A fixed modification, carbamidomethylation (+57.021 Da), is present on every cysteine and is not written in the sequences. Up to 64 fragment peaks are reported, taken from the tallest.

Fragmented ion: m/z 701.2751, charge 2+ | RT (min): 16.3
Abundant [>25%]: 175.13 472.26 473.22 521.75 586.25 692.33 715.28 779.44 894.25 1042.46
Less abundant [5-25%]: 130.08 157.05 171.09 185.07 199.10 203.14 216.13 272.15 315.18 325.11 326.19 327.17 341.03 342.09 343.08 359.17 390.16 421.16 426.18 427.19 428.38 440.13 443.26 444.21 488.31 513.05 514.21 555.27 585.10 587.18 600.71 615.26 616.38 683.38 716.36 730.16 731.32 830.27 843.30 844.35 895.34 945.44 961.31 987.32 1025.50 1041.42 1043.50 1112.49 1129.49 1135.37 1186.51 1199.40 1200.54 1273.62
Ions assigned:
  157.05 y1-H2O
  175.13 y1 or a2
  185.07 b2-H2O
  203.14 b2
  272.15 b3-H2O
  359.17 b4-H2O
  390.16 y6 2+
  692.33 precursor-H2O 2+
  779.44 y6
  894.25 y7
  895.34 y7 iso1
  1025.50 y8
  1112.49 y9
  1199.40 y10
  1200.54 y10 iso1
Best match: TTSSMDPNDM[+15.9949]MR (50%); or TTSSMDPNDMM[+15.9949]R (50%)
Positional isomers that this scan does not fully resolve.
From protein: Serine/threonine-protein kinase MARK1 (MARK1, Q9P0L2) | Location: 708-719 | Taxon: Homo sapiens | Observed mass: 1400.536 Da

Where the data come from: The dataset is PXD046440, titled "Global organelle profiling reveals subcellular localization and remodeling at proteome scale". The study's record names Homo sapiens and Human coronavirus OC43. The sample: strain: HEK293; material: cells. Protease used: trypsin. Mass spectrometer: Orbitrap Fusion Lumos. Fragmentation method: HCD. The fragment scans are low resolution (about ±0.5 m/z).